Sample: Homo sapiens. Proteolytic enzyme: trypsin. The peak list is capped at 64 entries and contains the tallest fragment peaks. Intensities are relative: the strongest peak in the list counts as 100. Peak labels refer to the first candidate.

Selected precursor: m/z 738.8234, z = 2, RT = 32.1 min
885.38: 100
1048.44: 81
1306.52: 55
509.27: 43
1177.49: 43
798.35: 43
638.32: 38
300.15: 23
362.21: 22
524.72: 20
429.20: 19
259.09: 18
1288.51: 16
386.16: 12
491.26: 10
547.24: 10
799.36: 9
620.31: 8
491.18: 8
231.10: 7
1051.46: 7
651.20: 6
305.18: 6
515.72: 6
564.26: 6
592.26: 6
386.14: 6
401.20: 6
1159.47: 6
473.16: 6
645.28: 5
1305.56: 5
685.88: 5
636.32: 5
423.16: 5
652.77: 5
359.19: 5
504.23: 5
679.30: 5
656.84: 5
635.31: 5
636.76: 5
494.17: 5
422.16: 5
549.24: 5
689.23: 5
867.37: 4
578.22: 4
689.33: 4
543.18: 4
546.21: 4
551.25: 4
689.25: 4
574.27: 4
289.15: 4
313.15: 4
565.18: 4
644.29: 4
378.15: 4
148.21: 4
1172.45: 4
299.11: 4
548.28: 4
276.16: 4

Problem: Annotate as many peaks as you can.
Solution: y3 +SAK = 305.18; y4 +G = 362.21; y5 +F = 509.27; y6 +E = 638.32; y7 +C[Carbamidomethyl] = 798.35; y8 +S = 885.38; y9 +Y = 1048.44; y9^2+ = 524.72; y10 +E = 1177.49; y11 +E = 1306.52; b3 +AVE = 300.15; b4 +E = 429.20; b5 +Y = 592.26; b6 +S = 679.30; b10 = 1172.45; y5-18 = 491.26; y6-18 = 620.31; y8-18 = 867.37; y9-18^2+ = 515.72; y10-18 = 1159.47; y11-18 = 1288.51; a5 = 564.26; internal EE-28 = 231.10; internal EE = 259.09; internal C[Carbamidomethyl]EFG = 494.17

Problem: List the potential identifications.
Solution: AVEEYSC[Carbamidomethyl]EFGSAK
Confidence in the match: secure, 99%
Competing matches: none

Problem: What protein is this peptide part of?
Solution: Isoform B of Solute carrier family 25 member 3 (SLC25A3, Q00325-2), residues 50 to 62.

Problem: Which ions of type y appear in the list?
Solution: y3, y4, y5, y6, y7, y8, y9, y10 and y11.